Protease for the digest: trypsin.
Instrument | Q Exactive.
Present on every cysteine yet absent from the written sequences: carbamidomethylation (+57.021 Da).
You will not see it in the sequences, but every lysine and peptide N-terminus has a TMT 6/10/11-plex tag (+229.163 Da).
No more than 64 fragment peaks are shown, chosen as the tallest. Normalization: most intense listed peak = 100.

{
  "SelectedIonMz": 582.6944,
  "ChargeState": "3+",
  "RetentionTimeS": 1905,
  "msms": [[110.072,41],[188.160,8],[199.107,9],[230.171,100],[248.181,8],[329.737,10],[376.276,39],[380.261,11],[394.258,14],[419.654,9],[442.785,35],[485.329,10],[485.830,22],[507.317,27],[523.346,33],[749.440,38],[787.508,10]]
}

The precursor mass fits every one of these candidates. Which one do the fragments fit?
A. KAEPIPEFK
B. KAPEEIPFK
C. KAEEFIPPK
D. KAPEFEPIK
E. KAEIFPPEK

A = KAEPIPEFK. Matched b and y ions per candidate: 7 for A, 4 for B, 4 for C, 3 for D and 4 for E.

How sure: confident
Ions assigned: 376.276 y(1); 523.346 y(2); 749.440 y(4); 329.737 b(2)^2; 787.508 b(3); 394.258 b(3)^2; 442.785 b(4)^2; 230.171 whole tag